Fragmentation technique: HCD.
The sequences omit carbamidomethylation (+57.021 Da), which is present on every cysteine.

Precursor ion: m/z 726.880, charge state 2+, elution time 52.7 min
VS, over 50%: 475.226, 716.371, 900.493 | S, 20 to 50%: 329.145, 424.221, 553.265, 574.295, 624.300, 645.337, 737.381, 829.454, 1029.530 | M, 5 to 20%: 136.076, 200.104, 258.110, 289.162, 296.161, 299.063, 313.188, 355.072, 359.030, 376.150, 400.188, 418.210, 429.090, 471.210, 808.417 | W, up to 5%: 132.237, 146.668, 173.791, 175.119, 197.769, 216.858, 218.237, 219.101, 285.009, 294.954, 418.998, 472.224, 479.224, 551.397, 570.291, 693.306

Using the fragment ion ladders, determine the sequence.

The precursor has m/z 726.880 and charge 2+, which gives a neutral mass of 1451.745 Da.

In the y series, reading runs from the C-terminus and begins at water plus a proton (19.018):
y1 175.119: +156.101 = R
y(n) 289.162: +114.043 = tentatively N, or G + G
y(n) 418.210: +129.048 = E
y(n) 475.226: +57.016 = G
y(n) 574.295: +99.069 = V
y(n) 645.337: +71.042 = A
y(n) 716.371: +71.034 = A
y(n) 829.454: +113.083 = L/I
y(n) 900.493: +71.039 = A
y(n) 1029.530: +129.037 = E
Final y -> MH+: 423.22 = a gap of unknown composition

Starting from a proton (1.007), the b series reads from the N-terminus:
b(n) 296.161: +295.154 = a gap of unknown composition
b(n) 424.221: +128.060 = Q
b(n) 553.265: +129.044 = E
b(n) 624.300: +71.035 = A
b(n) 737.381: +113.081 = L/I
b(n) 808.417: +71.036 = A

So far the sequence reads <gap 295.154>QEALAAVGE<gap 114.043>R, with masses in place of the unread parts. Any L could be I.

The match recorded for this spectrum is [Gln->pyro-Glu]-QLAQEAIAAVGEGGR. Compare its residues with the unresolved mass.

[Gln->pyro-Glu]-QLA accounts for the 295.154 gap (calc. 295.153).
GG accounts for the 114.043 gap (calc. 114.043).
Whole peptide: calculated 1451.737 Da, measured 1451.745.

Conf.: confident, 99%
What each peak is: {"y1": 175.119, "y3": 289.162, "y4": 418.210, "y5": 475.226, "y6": 574.295, "y7": 645.337, "y8": 716.371, "y9": 829.454, "y10": 900.493, "y11": 1029.530, "b3": 296.161, "b4": 424.221, "b5": 553.265, "b6": 624.300, "b7": 737.381, "b8": 808.417, "y4-H2O": 400.188, "y12-H2O 2+": 570.291, "internal AQ": 200.104, "internal QE": 258.110, "internal LAQ": 313.188, "internal AQE": 329.145}